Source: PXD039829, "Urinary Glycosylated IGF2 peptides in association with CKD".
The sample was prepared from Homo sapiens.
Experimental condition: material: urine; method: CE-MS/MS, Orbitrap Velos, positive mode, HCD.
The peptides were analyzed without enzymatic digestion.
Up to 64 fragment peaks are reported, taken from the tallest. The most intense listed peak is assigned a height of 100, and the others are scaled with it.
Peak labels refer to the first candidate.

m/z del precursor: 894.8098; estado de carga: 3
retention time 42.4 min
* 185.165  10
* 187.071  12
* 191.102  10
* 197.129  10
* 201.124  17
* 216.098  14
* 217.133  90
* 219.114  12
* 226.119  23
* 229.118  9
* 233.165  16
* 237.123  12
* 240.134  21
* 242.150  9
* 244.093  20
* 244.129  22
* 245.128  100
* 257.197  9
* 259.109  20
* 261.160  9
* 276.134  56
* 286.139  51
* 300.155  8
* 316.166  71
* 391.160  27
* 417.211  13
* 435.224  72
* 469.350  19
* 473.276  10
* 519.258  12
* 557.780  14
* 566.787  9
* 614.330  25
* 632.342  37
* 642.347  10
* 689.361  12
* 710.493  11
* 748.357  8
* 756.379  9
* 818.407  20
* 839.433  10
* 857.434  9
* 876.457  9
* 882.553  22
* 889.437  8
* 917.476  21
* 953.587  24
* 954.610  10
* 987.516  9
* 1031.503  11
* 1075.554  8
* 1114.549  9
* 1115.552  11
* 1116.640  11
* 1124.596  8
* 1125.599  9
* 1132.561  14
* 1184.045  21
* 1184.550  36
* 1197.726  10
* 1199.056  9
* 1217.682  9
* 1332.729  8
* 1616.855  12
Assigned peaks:
* 191.102 = y2
* 435.224 = y4
* 276.134 = b2
* 391.160 = b3
* 519.258 = b4
* 632.342 = b5
* 689.361 = b6
* 818.407 = b7
* 917.476 = b8
* 1031.503 = b9
* 1132.561 = b10
* 566.787 = b10++
* 1124.596 = b20++
* 417.211 = y4-H2O
* 259.109 = b2-NH3
* 614.330 = b5-H2O
* 1114.549 = b10-H2O
* 1115.552 = b10-NH3
* 557.780 = b10-H2O++
* 244.093 = int(AGD)
* 286.139 = int(GEV)
* 300.155 = int(LGE)
* 316.166 = int(PFA)
* 469.350 = int(KKLV)
Candidate sequences:
1. FQDKLGEVNTYAGDLQKKLVPFAT | 90%
PTMs: none
Formula: C123H192N30O37
Precursor mass error: +0.4 ppm
Backbone bonds with an ion: 11 of 23
Source protein: Apolipoprotein A-IV (APOA4, P06727)
Species: Homo sapiens